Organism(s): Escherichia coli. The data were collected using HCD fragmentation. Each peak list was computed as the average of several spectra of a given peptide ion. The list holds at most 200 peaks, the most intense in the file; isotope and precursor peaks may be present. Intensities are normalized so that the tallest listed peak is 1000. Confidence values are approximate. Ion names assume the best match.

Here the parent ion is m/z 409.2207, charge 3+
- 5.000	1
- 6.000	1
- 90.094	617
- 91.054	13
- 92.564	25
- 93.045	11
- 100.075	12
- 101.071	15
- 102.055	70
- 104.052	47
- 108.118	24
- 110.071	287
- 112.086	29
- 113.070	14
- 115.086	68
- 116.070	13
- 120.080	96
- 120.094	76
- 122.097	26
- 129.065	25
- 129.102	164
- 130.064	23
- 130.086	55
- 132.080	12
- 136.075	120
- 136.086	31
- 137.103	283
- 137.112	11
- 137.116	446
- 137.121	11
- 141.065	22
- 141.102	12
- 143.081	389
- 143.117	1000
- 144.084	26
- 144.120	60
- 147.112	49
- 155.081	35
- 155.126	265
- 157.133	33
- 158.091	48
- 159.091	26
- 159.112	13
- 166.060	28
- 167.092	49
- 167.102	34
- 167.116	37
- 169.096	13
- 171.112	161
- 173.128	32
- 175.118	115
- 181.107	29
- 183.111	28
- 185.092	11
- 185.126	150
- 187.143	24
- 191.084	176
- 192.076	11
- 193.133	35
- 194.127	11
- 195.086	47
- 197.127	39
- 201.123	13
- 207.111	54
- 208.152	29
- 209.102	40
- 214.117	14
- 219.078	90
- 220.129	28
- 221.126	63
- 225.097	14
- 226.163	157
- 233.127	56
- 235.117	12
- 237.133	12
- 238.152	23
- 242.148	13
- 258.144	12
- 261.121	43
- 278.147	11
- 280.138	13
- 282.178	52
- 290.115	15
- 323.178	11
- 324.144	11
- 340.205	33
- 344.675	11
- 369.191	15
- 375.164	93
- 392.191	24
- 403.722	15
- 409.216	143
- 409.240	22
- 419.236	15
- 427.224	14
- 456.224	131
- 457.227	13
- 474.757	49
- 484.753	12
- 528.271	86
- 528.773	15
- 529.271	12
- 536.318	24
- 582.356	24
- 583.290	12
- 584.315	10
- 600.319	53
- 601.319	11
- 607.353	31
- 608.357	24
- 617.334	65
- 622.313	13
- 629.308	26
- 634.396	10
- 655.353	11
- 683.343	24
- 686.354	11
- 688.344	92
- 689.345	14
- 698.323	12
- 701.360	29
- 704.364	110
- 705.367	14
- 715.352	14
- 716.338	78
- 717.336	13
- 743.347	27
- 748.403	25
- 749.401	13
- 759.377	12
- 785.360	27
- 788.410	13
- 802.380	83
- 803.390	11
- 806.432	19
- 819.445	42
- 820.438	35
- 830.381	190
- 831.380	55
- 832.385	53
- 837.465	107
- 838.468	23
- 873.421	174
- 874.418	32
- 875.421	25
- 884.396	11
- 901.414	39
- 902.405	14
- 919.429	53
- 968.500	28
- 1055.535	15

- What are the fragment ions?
  155.126 y1, 226.163 y2, 340.205 y3, 600.319 y5, 837.465 y7, 419.236 y7 2+, 968.500 y8, 484.753 y8 2+, 1055.535 y9, 528.271 y9 2+, 171.112 b2, 258.144 b3, 137.116 y1-H2O, 208.152 y2-H2O, 323.178 y3-NH3, 583.290 y5-NH3, 820.438 y7-NH3, 143.117 a2, 409.216 prec 3+, 290.115 internal-SMA, 369.191 internal-MAR[Label:13C(6)15N(4)], 375.164 internal-PYN, 427.224 internal-R[Label:13C(6)15N(4)]PY, 456.224 internal-SMAR[Label:13C(6)15N(4)], 104.052 M immonium, 136.075 Y immonium, 144.120 a2 M+1, 457.227 internal-SMAR[Label:13C(6)15N(4)] M+1, 528.773 y9 2+ M+1, 529.271 y9 2+ M+2, 601.319 y5 M+1, 838.468 y7 M+1

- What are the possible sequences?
  AVSMAR[Label:13C(6)15N(4)]PYNAK[Label:13C(6)15N(2)]
Confidence in the match: high

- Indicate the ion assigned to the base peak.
  For m/z 143.117, the assignment is a2: the first 2 residues (AV), charge 1+, minus CO.

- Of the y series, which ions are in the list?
  y1, y2, y3, y5, y7, y8 and y9.